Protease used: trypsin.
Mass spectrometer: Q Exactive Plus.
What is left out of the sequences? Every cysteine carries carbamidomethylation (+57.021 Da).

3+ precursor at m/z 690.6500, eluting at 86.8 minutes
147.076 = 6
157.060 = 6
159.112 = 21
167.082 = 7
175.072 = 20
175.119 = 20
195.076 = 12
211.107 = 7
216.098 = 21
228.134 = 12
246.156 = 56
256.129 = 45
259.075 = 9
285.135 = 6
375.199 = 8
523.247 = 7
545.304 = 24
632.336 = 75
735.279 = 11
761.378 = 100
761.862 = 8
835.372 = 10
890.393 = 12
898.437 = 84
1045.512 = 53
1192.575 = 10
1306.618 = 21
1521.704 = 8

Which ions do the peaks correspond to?
a2 at 147.076, b2-H2O at 157.060, b2 at 175.072, y1 at 175.119, NT internal at 216.098, VQ internal at 228.134, y2 at 246.156, b3-H2O at 256.129, FH internal at 285.135, y3 at 375.199, y5 at 545.304, y6 at 632.336, y7 at 761.378, y15-NH3 2+ at 890.393, y8 at 898.437, y9 at 1045.512, y10 at 1192.575, y11 at 1306.618, y13 at 1521.704

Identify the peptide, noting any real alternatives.
- SSVQM[Oxidation]NTNFFHESGLEAR - near certain

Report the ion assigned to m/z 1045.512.
The peak at m/z 1045.512 is assigned to y9, which represents the last 9 residues (FHESGLEAR), charge 1+.